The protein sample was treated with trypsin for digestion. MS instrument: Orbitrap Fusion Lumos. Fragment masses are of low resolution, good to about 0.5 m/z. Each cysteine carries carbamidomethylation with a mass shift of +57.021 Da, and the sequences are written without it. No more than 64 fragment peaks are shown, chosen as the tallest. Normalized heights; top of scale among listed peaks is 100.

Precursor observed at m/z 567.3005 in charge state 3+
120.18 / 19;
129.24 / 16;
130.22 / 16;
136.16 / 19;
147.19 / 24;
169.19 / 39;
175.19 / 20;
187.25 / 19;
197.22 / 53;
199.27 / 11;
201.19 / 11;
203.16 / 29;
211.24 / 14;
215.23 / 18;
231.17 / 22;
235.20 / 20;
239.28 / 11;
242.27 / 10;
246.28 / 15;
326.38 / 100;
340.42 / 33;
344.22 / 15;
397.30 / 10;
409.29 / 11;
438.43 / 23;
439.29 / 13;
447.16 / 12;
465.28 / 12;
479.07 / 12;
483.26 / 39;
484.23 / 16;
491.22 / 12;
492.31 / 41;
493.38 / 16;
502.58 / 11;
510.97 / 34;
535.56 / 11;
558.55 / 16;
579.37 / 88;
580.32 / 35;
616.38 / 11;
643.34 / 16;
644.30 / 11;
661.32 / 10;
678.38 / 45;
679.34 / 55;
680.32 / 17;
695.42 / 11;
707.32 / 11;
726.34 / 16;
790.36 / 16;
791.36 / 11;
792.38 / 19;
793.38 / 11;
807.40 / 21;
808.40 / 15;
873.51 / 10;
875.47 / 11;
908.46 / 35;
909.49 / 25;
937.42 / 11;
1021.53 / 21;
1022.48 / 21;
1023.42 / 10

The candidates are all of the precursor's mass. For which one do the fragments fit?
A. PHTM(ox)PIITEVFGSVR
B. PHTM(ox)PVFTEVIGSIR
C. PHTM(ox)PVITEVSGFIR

Candidate C: PHTM(ox)PVITEVSGFIR. Tally of matched b and y ions: 7 for A, 11 for B and 18 for C.

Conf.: 0.99
Identified fragments: imm. F 120.18, y(1) 175.19, b(2) 235.20, b(4)++ 242.27, b(6)++ 340.42, b(8)-H2O++ 438.43, b(8)++ 447.16, b(4) 483.26, b(4) M+1 484.23, y(4) 492.31, y(4) M+1 493.38, y(5) 579.37, b(6)-H2O or y(6)-NH3 661.32, y(6) 678.38, b(6) 679.34, b(6) M+1 680.32, b(13)++ 707.32, b(7) 792.38, b(7) M+1 793.38, y(7) 807.40, b(8)-H2O 875.47, y(8) 908.46, y(8) M+1 909.49, y(9) 1021.53